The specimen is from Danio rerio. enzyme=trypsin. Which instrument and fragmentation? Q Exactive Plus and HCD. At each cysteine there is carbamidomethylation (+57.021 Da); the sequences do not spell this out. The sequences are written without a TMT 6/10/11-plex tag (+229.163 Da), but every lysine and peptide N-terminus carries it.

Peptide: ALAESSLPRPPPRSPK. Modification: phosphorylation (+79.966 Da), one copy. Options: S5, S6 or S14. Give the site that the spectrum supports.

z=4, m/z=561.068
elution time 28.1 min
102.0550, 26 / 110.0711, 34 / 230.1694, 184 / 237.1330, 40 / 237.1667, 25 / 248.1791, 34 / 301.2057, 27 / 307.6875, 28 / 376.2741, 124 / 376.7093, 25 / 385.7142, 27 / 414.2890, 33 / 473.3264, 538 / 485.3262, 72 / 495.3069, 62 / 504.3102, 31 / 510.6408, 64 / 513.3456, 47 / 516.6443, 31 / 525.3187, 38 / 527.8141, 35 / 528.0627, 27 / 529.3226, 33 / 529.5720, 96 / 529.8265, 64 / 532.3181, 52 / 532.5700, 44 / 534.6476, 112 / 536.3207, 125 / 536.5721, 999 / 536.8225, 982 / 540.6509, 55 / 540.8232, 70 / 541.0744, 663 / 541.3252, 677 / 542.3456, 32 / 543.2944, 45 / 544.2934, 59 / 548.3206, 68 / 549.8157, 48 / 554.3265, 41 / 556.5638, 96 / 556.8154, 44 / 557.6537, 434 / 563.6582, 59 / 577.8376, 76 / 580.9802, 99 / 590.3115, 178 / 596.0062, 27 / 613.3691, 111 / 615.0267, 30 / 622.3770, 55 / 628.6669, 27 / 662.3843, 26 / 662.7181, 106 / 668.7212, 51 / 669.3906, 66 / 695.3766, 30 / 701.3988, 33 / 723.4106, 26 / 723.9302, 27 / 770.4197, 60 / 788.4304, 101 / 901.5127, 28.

The site that agrees with b13^3 at 534.6476, b9^2 at 577.8376 and b6 at 788.4304 is S14 and not S6. The assignment to S14 agrees with b13^3 at 534.6476, b9^2 at 577.8376 and b6 at 788.4304, while the assignment to S5 does not. The modification is assigned to S14: ALAESSLPRPPPRS(+79.97)PK.

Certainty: confident, 99%
Fragment annotation:
y1	376.2741
y2	473.3264
y2^2	237.1667
y7^2	544.2934
y12^3	543.2944
b1	301.2057
b2	414.2890
b3	485.3262
b5	701.3988
b6	788.4304
b7	901.5127
b9^2	577.8376
b12^2	723.4106
b13^3	534.6476
b14^3	590.3115
y3-H3PO4	542.3456
y7-H3PO4^2	495.3069
b6-H2O	770.4197
p-H3PO4^4	536.5721
p-H2O^4	556.5638
Imm-E	102.0550
whole tag	230.1694
p-H3PO4^4 13C	536.8225
p-H2O^4 13C	556.8154